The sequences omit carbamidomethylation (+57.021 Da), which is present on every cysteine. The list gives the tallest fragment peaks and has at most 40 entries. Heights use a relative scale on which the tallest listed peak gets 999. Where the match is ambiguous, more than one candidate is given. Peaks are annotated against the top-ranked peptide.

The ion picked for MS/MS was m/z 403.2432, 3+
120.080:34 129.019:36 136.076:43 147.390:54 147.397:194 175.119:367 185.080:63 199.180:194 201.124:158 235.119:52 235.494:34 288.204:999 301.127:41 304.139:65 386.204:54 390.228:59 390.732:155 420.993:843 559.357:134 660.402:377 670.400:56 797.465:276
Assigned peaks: 175.119 = y1 +R | 288.204 = y2 +L | 559.357 = y5 +TIG | 660.402 = y6 +T | 797.465 = y7 +H | 390.228 = y7-H2O 2+ | 199.180 = a2 | 201.124 = int IS | 235.119 = int PH
Peptide call: LISPHTTIGLR
Confidence in the match: very high
Runners-up: none
Elemental formula: C54H94N16O15
Theoretical neutral mass: 1206.7085 Da
Error: -0.6 ppm
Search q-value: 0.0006
Order taken from the database: L1-P4, T7-G9

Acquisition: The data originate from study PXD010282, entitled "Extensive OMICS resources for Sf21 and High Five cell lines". Organisms in this study: Spodoptera frugiperda and Trichoplusia ni. Protein cleavage by trypsin. Where isotope peaks gave a fragment's charge, it was converted to its singly charged m/z.